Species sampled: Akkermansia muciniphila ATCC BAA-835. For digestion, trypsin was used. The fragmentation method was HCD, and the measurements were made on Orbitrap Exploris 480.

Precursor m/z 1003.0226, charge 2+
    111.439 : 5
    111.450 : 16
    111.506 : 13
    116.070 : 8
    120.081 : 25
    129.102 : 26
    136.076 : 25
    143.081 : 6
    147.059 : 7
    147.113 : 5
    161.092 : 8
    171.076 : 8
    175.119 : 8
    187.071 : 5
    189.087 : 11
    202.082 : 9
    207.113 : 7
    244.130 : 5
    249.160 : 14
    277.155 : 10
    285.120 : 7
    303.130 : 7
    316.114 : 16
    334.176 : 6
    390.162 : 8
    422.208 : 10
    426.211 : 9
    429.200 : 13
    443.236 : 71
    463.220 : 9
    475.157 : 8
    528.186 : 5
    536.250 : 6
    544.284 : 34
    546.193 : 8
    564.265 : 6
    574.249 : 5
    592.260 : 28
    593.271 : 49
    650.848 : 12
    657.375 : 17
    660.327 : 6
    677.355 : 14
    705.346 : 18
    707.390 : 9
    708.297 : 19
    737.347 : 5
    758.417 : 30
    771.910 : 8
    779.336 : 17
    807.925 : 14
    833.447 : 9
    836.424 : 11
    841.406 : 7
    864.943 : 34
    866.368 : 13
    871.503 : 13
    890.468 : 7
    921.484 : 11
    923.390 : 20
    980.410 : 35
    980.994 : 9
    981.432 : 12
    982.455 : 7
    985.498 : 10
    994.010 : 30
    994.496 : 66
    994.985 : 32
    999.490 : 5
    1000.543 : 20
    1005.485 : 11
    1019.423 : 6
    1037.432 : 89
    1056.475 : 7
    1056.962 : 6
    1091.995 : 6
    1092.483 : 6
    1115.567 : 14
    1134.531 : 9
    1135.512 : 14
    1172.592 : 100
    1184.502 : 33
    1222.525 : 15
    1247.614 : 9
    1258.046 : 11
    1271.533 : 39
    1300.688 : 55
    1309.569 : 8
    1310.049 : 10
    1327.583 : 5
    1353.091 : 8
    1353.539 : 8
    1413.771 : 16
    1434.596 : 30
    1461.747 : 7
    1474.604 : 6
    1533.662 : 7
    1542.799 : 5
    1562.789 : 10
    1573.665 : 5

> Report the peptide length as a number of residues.
The peptide has 18 residues.

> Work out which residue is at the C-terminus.
Arginine (R).

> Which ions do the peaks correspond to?
y1 175.119; y4 443.236; y5 544.284; y6 657.375; y7 758.417; y8 871.503; y9 1000.543; y10 1115.567; y11 1172.592; y12 1300.688; y12²⁺ 650.848; y13 1413.771; y13²⁺ 707.390; y14²⁺ 771.910; y15²⁺ 836.424; y16²⁺ 864.943; y17²⁺ 921.484; b2 277.155; b3 334.176; b4 463.220; b5 592.260; b6 705.346; b7 833.447; b8 890.468; b9 1005.485; b10 1134.531; b11 1247.614; b13 1461.747; b14 1562.789; y4-NH3 426.211; b5-H2O 574.249; a2 249.160; a5 564.265; a6 677.355; precursor-H2O²⁺ 994.010; precursor-NH3²⁺ 994.496; internal GE 187.071; internal GEE 316.114; internal LGEE 429.200; Imm-Y 136.076

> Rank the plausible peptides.
YLGEEIKGDEITLTPGNR
How sure: fairly high

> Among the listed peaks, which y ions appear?
y1, y4, y5, y6, y7, y8, y9, y10, y11, y12, y13, y14, y15, y16 and y17.

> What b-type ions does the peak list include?
b2, b3, b4, b5, b6, b7, b8, b9, b10, b11, b13 and b14.

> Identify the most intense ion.
The peak at m/z 1172.592 is assigned to y11, which represents the last 11 residues (GDEITLTPGNR), charge 1+.